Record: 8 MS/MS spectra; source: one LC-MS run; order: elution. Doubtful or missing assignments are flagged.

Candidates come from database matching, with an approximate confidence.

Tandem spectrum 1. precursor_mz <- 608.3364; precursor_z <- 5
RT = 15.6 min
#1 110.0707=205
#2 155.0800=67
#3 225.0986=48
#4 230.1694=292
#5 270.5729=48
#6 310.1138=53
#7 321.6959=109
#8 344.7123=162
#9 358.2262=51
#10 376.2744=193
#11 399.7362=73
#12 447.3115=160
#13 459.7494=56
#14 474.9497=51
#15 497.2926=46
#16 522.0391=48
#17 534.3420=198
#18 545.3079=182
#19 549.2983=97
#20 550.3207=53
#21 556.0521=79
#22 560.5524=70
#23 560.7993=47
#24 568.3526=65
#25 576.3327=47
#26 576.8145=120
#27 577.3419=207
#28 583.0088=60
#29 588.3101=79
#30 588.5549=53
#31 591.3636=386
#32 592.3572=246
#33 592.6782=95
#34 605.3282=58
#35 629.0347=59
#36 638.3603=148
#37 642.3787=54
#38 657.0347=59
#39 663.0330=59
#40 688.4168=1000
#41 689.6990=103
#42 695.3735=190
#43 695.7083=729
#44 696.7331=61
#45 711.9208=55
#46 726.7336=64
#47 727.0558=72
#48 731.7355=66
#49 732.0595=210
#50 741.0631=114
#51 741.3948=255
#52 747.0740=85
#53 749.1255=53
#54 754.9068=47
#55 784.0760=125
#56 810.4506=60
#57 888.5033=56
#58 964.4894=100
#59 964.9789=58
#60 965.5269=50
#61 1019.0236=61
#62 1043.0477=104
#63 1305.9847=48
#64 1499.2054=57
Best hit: (+229.16)-QQRPPGGNK(+229.16)PQQHGDHQPGSAK(+229.16) isolated at M+1 (prob. 0.55); else (+229.16)-QQRPPGGN(+0.98)K(+229.16)PQQHGDHQPGSAK(+229.16) (prob. 0.30); else anything else (prob. 0.15)
Deamidation and a 13C precursor both add about 1 Da.
Measured neutral mass: 3036.646 Da (M+1 peak)
Fragment assignments under the best match: y(1) +K(+229.16) (376.2744), y(2) +A (447.3115), y(3) +S (534.3420), y(4) +G (591.3636), y(5) +P (688.4168), y(5)++ (344.7123), b(1) +(+229.16)-Q (358.2262), b(3)++ +QR (321.6959), b(14)+++ (657.0347), b(15)+++ +D (695.3735), b(16)+++ +H (741.0631), y(6)-H2O++ (399.7362), int(HGD) (310.1138), H immonium (110.0707), tag ion (230.1694), b(15)+++ isotope (695.7083), b(16)+++ isotope (741.3948)

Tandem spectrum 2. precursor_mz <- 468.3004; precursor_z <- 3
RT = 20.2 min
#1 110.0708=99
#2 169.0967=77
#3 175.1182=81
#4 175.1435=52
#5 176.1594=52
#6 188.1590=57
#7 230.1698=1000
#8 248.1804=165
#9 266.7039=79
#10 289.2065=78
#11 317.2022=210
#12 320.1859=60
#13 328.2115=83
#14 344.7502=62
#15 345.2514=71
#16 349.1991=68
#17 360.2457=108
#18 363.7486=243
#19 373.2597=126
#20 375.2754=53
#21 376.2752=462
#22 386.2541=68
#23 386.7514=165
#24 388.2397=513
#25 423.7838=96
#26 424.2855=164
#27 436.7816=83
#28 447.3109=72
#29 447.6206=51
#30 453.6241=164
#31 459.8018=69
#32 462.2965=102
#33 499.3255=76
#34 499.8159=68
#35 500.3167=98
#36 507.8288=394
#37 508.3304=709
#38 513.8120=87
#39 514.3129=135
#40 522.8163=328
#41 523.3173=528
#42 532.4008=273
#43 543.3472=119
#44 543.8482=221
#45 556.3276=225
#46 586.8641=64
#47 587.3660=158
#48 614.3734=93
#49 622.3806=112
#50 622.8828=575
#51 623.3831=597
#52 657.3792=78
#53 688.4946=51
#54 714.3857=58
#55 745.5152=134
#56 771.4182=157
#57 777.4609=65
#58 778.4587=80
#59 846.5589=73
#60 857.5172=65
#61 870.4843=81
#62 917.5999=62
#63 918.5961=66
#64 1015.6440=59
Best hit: (+229.16)-SPATAK(+229.16)RGR isolated at M+1 (prob. 0.35); else anything else (prob. 0.65)
Measured neutral mass: 1401.879 Da (M+1 peak)
Fragment assignments: y(1) +R (175.1182), y(3) +RG (388.2397), y(4)++ +K(+229.16) (373.2597), y(6) +TA (917.5999), y(8)++ +PA (543.3472), b(1) +(+229.16)-S (317.2022), b(5) (657.3792), b(6)++ +K(+229.16) (507.8288), b(8)++ +RG (614.3734), a(1) (289.2065), a(2) (386.2541), tag ion (230.1698), b(6)++ isotope (508.3304), y(8)++ isotope (543.8482), y(6) isotope (918.5961)

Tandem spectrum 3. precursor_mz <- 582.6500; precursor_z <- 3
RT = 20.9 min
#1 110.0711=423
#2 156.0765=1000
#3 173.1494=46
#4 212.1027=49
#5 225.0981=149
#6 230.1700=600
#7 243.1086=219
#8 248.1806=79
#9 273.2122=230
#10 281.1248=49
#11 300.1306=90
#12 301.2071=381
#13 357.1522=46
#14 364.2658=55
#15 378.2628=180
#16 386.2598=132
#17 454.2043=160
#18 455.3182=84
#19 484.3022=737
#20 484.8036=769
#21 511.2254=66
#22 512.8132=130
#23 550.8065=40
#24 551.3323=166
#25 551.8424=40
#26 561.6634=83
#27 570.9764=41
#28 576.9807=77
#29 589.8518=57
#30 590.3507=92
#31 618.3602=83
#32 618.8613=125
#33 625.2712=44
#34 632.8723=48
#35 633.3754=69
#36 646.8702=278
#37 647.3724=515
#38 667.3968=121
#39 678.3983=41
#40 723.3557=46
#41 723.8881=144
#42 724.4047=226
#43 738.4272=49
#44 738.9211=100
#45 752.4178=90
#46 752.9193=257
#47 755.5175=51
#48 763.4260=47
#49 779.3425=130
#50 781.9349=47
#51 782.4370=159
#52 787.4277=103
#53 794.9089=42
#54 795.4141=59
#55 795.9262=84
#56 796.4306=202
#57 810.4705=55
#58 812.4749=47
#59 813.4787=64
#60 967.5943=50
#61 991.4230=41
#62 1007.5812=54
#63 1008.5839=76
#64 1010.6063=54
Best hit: (+229.16)-APK(+229.16)PDGPGGGPGGSH (prob. 0.99)
PTMs: a TMT 6/10/11-plex tag on the N-terminus and a TMT 6/10/11-plex tag on K3
Theoretical neutral mass: 1744.9262 Da
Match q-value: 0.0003
Measured neutral mass: 1744.928 Da
Fragment assignments: y(1) +H (156.0765), y(2) +S (243.1086), y(3) +G (300.1306), y(4) +G (357.1522), y(5) +P (454.2043), y(6) +G (511.2254), y(8) +GG (625.2712), y(10) +GP (779.3425), y(12) +PD (991.4230), b(1) +(+229.16)-A (301.2071), b(3) +PK(+229.16) (755.5175), b(3)++ (378.2628), b(5) +PD (967.5943), b(5)++ (484.3022), b(6)++ +G (512.8132), b(8)++ +PG (589.8518), b(9)++ +G (618.3602), b(10)++ +G (646.8702), b(13)++ +PGG (752.4178), y(2)-H2O (225.0981), b(14)-NH3++ (787.4277), a(1) (273.2122), int(GPG) (212.1027), int(PK(+229.16)) (455.3182), int(PK(+229.16)PD) (667.3968), H immonium (110.0711), tag ion (230.1700), b(5)++ isotope (484.8036), b(9)++ isotope (618.8613)

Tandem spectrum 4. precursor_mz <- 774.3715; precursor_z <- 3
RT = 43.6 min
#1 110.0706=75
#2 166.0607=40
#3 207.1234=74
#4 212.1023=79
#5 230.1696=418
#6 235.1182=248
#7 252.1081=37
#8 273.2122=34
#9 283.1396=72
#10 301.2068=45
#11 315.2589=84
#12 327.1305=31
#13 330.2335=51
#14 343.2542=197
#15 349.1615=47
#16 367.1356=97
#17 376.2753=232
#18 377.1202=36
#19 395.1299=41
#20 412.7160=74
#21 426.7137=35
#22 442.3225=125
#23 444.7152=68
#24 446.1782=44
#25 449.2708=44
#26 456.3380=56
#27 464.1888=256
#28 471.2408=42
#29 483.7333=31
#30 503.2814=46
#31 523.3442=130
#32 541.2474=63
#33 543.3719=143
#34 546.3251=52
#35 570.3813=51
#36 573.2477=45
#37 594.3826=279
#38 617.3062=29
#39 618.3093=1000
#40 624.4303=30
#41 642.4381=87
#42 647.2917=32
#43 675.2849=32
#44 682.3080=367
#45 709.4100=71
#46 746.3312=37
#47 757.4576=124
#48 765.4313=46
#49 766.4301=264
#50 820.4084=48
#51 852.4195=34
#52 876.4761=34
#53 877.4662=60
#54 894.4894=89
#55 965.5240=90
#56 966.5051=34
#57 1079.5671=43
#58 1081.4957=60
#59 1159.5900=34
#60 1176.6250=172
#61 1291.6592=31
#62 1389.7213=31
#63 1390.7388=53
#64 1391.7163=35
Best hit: (+229.16)-M(+15.99)W(+3.99)DPHNDPNAQGDAFK(+229.16) (prob. 0.90)
PTMs: a TMT 6/10/11-plex tag on the N-terminus, oxidation on M1, oxidation to kynurenine on W2 and a TMT 6/10/11-plex tag on K16
Theoretical neutral mass: 2320.0948 Da
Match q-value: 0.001
Measured neutral mass: 2320.093 Da
Fragment assignments: y(1) +K(+229.16) (376.2753), y(2) +F (523.3442), y(3) +A (594.3826), y(4) +D (709.4100), y(5) +G (766.4301), y(6) +Q (894.4894), y(7) +A (965.5240), y(8) +N (1079.5671), y(9) +P (1176.6250), y(10) +D (1291.6592), y(13)++ +PHN (820.4084), b(3) +(+229.16)-M(+15.99)W(+3.99)D (682.3080), b(7)++ (573.2477), y(6)-H2O (876.4761), y(6)-NH3 (877.4662), y(9)-NH3 (1159.5900), b(2)-CH4SO (503.2814), b(3)-CH4SO (618.3093), b(5)-CH4SO (852.4195), b(7)-CH4SO (1081.4957), int(PNA) (283.1396), int(NDP) (327.1305), int(PHN) (349.1615), int(HND) (367.1356), int(DPHN) (464.1888), int(PHNDPN) (675.2849), H immonium (110.0706), tag ion (230.1696)

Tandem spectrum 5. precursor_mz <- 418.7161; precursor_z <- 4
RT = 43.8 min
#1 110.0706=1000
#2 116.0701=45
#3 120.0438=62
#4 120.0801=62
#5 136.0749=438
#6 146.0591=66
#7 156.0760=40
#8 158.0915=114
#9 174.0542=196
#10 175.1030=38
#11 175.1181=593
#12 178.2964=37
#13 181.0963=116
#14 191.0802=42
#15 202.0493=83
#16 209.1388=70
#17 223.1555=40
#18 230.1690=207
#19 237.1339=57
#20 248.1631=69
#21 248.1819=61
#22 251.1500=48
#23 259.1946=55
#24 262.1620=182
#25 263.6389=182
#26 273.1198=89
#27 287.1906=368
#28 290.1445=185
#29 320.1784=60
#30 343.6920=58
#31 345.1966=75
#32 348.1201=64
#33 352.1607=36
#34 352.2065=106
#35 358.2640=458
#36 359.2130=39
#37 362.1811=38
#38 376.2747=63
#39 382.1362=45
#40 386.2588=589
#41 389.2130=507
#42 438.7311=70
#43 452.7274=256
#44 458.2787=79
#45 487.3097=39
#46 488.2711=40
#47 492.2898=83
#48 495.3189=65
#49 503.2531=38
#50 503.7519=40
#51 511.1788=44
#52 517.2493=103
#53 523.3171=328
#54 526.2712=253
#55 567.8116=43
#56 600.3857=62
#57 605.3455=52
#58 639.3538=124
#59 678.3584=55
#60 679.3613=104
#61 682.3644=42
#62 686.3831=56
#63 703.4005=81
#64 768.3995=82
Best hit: (+229.16)-GVHYW(+31.99)ELHVDR (prob. 0.90)
PTMs: a TMT 6/10/11-plex tag on the N-terminus and dioxidation on W5
Theoretical neutral mass: 1670.8368 Da
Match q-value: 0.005
Measured neutral mass: 1670.835 Da
Fragment assignments: y(1) +R (175.1181), y(2) +D (290.1445), y(3) +V (389.2130), y(4) +H (526.2712), y(4)++ (263.6389), y(5) +L (639.3538), y(5)++ (320.1784), y(6) +E (768.3995), b(1) +(+229.16)-G (287.1906), b(2) +V (386.2588), b(3) +H (523.3171), b(3)++ (262.1620), b(4) +Y (686.3831), b(4)++ (343.6920), b(5)++ +W(+31.99) (452.7274), b(6)++ +E (517.2493), y(1)-NH3 (158.0915), y(2)-NH3 (273.1198), a(1) (259.1946), a(2) (358.2640), a(3) (495.3189), int(VH-CO) (209.1388), int(LH-CO) (223.1555), int(VH) (237.1339), int(LH) (251.1500), int(W(+31.99)E) (348.1201), int(HVD) (352.1607), int(YW(+31.99)) (382.1362), int(YW(+31.99)E) (511.1788), H immonium (110.0706), Y immonium (136.0749), tag ion (230.1690)

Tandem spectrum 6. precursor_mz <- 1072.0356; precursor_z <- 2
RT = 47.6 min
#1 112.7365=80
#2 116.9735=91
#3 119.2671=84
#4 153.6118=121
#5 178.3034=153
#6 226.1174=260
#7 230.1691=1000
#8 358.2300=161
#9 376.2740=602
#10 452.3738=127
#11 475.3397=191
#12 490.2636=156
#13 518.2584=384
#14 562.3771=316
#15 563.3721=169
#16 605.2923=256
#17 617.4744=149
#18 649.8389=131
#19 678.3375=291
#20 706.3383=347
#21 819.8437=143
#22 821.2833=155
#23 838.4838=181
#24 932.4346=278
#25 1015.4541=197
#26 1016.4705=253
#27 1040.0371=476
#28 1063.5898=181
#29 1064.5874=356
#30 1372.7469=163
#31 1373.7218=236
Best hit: (+229.16)-GAC(+57.02)STPEM(+15.99)PQFESVK(+229.16) isolated at M+1 (prob. 0.99)
PTMs: a TMT 6/10/11-plex tag on the N-terminus, carbamidomethylation on C3, oxidation on M8 and a TMT 6/10/11-plex tag on K15
Theoretical neutral mass: 2141.0539 Da
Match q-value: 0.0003
Protein: Band 4.1-like protein 1 (Epb41l1, Q9Z2H5)
Species: Mus musculus
Measured neutral mass: 2142.057 Da (M+1 peak)
Fragment assignments: y(1) +K(+229.16) (376.2740), y(2) +V (475.3397), y(3) +S (562.3771), y(5) +FE (838.4838), y(7) +PQ (1063.5898), b(2) +(+229.16)-GA (358.2300), b(3) +C(+57.02) (518.2584), b(4) +S (605.2923), b(5) +T (706.3383), b(7) +PE (932.4346), a(3) (490.2636), tag ion (230.1691), y(7) isotope (1064.5874)

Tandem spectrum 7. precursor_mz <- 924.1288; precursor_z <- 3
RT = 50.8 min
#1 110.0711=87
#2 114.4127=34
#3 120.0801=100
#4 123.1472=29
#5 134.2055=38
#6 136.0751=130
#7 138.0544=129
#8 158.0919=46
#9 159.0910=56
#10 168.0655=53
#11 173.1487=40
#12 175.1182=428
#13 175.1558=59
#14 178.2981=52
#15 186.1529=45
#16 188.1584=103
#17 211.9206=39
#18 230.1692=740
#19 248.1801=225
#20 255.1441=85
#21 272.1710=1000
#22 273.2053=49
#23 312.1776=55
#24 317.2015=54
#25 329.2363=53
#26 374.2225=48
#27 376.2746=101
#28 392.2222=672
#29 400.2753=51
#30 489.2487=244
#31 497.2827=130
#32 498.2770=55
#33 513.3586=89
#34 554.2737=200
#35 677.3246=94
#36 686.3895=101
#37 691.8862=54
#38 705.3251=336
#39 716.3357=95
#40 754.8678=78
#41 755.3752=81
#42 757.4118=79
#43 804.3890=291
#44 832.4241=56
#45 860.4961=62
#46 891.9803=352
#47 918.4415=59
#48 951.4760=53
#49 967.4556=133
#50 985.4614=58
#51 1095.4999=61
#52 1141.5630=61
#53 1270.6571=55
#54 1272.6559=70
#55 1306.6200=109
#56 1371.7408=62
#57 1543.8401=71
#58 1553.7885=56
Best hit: (+229.16)-SGDSEVYQMGDVSQK(+229.16)TTWHR isolated at M+1 (prob. 0.99)
PTMs: a TMT 6/10/11-plex tag on the N-terminus and a TMT 6/10/11-plex tag on K15
Theoretical neutral mass: 2768.3594 Da
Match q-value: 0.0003
Protein: Single-stranded DNA-binding protein, mitochondrial (Ssbp1, Q9CYR0)
Species: Mus musculus
Measured neutral mass: 2769.365 Da (M+1 peak)
Fragment assignments: y(1) +R (175.1182), y(2) +H (312.1776), y(9)++ (686.3895), b(1) +(+229.16)-S (317.2015), b(2) +G (374.2225), b(3) +D (489.2487), b(5) +SE (705.3251), b(6) +V (804.3890), b(7) +Y (967.4556), b(8) +Q (1095.4999), y(1)-NH3 (158.0919), a(5) (677.3246), H immonium (110.0711), Y immonium (136.0751), W immonium (159.0910), tag ion (230.1692)

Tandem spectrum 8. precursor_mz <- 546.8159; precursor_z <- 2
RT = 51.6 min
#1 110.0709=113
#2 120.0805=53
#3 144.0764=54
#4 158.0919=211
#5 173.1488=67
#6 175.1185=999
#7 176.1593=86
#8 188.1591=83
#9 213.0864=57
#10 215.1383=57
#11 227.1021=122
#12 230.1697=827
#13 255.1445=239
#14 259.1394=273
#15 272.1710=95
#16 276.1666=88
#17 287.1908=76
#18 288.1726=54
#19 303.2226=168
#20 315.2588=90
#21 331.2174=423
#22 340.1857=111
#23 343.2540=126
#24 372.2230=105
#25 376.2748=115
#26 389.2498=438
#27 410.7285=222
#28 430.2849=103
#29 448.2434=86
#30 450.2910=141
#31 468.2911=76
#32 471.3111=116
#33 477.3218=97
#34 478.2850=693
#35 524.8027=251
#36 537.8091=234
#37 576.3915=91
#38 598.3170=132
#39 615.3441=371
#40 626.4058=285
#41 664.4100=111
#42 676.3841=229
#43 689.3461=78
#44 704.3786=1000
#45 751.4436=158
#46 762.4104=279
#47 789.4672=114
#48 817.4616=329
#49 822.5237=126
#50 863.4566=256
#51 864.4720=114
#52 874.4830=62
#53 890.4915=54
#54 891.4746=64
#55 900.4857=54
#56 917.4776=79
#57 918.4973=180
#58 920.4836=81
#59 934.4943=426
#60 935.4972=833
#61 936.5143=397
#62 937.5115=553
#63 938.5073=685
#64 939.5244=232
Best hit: (+229.16)-TFPELTR (prob. 0.95)
PTMs: a TMT 6/10/11-plex tag on the N-terminus
Theoretical neutral mass: 1091.6178 Da
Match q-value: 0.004
Protein: Beta-hexosaminidase subunit alpha (Hexa, P29416)
Species: Mus musculus
Measured neutral mass: 1091.617 Da
Fragment assignments: y(1) +R (175.1185), y(2) +T (276.1666), y(3) +L (389.2498), y(5) +PE (615.3441), y(6) +F (762.4104), b(1) +(+229.16)-T (331.2174), b(2) +F (478.2850), b(4) +PE (704.3786), b(5) +L (817.4616), y(1)-NH3 (158.0919), y(2)-NH3 (259.1394), y(3)-NH3 (372.2230), y(5)-NH3 (598.3170), a(1) (303.2226), a(2) (450.2910), a(4) (676.3841), a(5) (789.4672), precursor-H2O++ (537.8091), int(LT) (215.1383), int(PE) (227.1021), int(PEL) (340.1857), F immonium (120.0805), tag ion (230.1697)

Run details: The study's record names Homo sapiens and Mus musculus. Recorded for this sample: method: TMT isobaric labelling, high pH reversed-phase fractionation, nanoLC-MS/MS DDA; fraction: fraction 11. Digestion enzyme: trypsin. Precursor fragmentation: HCD.